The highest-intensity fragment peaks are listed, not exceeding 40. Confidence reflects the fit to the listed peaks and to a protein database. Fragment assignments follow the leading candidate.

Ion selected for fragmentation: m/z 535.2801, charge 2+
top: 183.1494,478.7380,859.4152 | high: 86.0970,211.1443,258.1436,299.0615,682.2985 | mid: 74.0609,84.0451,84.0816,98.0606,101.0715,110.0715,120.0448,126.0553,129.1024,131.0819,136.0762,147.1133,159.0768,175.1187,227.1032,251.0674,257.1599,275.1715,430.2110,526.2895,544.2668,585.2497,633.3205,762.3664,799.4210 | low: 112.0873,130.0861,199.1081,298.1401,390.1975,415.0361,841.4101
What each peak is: 147.1133 = y1; 275.1715 = y2; 390.1975 = y3; 633.3205 = y6; 762.3664 = y7; 859.4152 = y8; 430.2110 = y8++; 478.7380 = y9++; 211.1443 = b2; 129.1024 = y1-H2O; 130.0861 = y1-NH3; 257.1599 = y2-H2O; 258.1436 = y2-NH3; 841.4101 = y8-H2O; 183.1494 = a2; 199.1081 = int(PE-CO); 227.1032 = int(PE); 298.1401 = int(PEA); 585.2497 = int(PEATAD); 74.0609 = Imm-T; 84.0451 = Imm-E-H2O; 84.0816 = Imm-K-NH3; 86.0970 = Imm-L/I; 101.0715 = Imm-Q
Putative IDs:
1. LPPEATADQK [high, 99%]
Calculated mass: 1068.5451 Da
Precursor error: +0.5 ppm
Share of listed intensity explained: 73%
Protein match: Periplasmic chaperone PpiD (MXAN_2644, Q1D910)
Species: Myxococcus xanthus
Measured neutral mass: 1068.546 Da
Order not fixed by the main ion series: A5-A7

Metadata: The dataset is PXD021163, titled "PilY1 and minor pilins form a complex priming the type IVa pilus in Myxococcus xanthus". The sample material stems from Myxococcus xanthus DK 1622. Cells lysed in 2% SLS at 95 °C, reduced (TCEP), alkylated (iodoacetamide), acetone precipitated, trypsin digested, C18 desalted; nanoLC C18 120 min gradient on Q Exactive Plus, data-dependent MS/MS, label-free quantification (iBAQ). The sample: strain: DK1622 derivative. Proteins were cut into peptides with trypsin.